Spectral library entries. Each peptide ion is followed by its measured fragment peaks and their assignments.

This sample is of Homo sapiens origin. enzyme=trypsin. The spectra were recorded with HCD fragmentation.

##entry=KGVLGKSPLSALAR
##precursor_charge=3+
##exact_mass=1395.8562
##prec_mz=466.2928
MZ;I(rel);Annotation
102.055;17;
110.072;10;
113.379;4;
120.081;16;
126.092;4;
129.102;100;
133.997;4;
136.076;48;
147.113;7;
157.097;8;
158.029;4;
158.562;4;
160.157;4;
169.097;4;b2-NH3
175.119;22;y1
183.149;18;
186.124;11;b2
193.097;5;
199.181;53;
201.056;4;
201.124;6;
227.176;18;
239.102;25;
246.156;7;y2
271.252;4;
272.172;5;
284.197;5;
307.203;5;
318.698;7;
326.712;6;b7-H2O^2+
359.241;8;y3
364.227;28;y7^2+
384.244;8;b8^2+
398.277;7;b4
424.691;4;
426.788;17;
430.277;5;y4
435.186;5;
455.296;4;b5
456.293;7;
460.289;5;precursor-H2O^3+
500.299;6;y10^2+
517.310;77;y5
527.331;5;
556.843;8;y11^2+
583.396;8;b6
630.390;16;y6
634.890;30;y13^2+
702.412;7;
727.445;30;y7
751.615;5;
767.509;5;
814.469;6;y8
911.921;5;
1120.422;5;
1203.036;5;
1408.903;6;
//
Est. probability: 99%

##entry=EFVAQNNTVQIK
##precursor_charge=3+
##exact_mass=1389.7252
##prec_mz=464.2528
MZ;I(rel);Annotation
110.072;5;
120.082;75;imm(F)
128.109;12;
129.103;39;y1-H2O
130.087;24;y1-NH3
136.077;18;
143.119;21;int. VA-CO
147.114;41;y1
159.078;6;
171.114;19;int. VA
173.130;6;
175.120;14;
183.078;36;
185.166;5;
186.092;6;
187.073;8;
187.146;15;
200.105;57;int. AQ
213.087;5;
215.140;6;
219.151;7;
226.084;7;
228.135;29;int. VQ
231.115;100;
242.152;15;int. QI
243.111;7;int. QN
244.166;5;y4^2+
249.125;74;a2
253.131;5;
258.111;14;
259.110;30;b2-H2O
260.199;40;y2
277.120;44;b2
314.149;8;int. AQN
323.101;6;
329.184;17;int. TVQ
330.182;31;
342.710;7;y6-H2O^2+
357.153;6;int. QNN
358.179;71;b3-H2O
370.248;35;y3-H2O
371.230;30;y3-NH3
376.190;19;b3
388.258;39;y3
407.819;5;
411.160;6;
425.832;7;
428.190;6;int. AQNN
429.218;15;b4-H2O
446.242;8;int. FVAQ
446.735;7;
447.230;26;b4
449.694;5;
454.756;8;
454.976;21;
455.251;35;
455.743;20;
459.249;8;
465.957;23;
474.958;15;
481.822;14;
482.259;6;
482.750;16;
482.819;6;
487.327;88;y4
490.768;7;
491.262;6;
495.223;5;
499.278;18;y9-H2O^2+
499.773;13;y9-NH3^2+
508.289;5;y9^2+
529.240;5;
531.273;5;
559.324;29;
564.921;5;
588.375;59;y5
622.311;6;
656.341;15;
672.410;15;
684.407;17;y6-H2O
685.397;14;y6-NH3
702.427;27;y6
703.411;6;
743.446;6;
769.422;6;
773.443;15;
781.424;13;
782.411;23;
783.425;7;
791.449;5;
798.456;29;y7-H2O
799.434;50;y7-NH3
800.450;23;
801.438;5;
816.459;20;y7
893.451;7;
928.496;5;
963.501;6;
1060.120;5;
1380.659;5;
//
Est. probability: 99%

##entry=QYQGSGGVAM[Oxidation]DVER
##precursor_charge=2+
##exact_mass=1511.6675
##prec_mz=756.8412
MZ;I(rel);Annotation
101.071;43;a1
136.075;19;imm(Y)
175.119;27;y1
181.175;7;
246.121;17;
247.107;60;
256.640;7;
264.133;82;a2
274.117;30;b2-H2O
275.100;26;b2-NH3
292.128;40;b2
304.163;9;y2
304.918;7;
315.790;8;
370.130;12;
402.174;19;b3-H2O
403.162;35;b3-NH3
403.227;23;y3
441.210;10;
455.915;8;
460.181;19;b4-NH3
500.739;7;
517.519;8;
518.253;15;y4
602.268;13;y12-H2O^2+
602.778;10;
629.489;10;
657.671;8;
665.290;12;y5
672.328;19;y6-CH4SO
673.346;9;
715.833;58;
736.328;59;y6
747.832;61;precursor-H2O^2+
796.782;8;
801.672;11;
828.422;12;y8-CH4SO
835.392;11;y7
885.436;32;y9-CH4SO
892.408;17;y8
912.819;8;
949.433;58;y9
964.191;10;
972.475;16;y10-CH4SO
1029.495;82;y11-CH4SO
1036.472;27;y10
1071.608;8;
1093.489;100;y11
1128.328;8;
1140.538;12;
1157.560;40;
1158.549;12;
1221.548;43;y12
1382.941;8;
//
Est. probability: 99%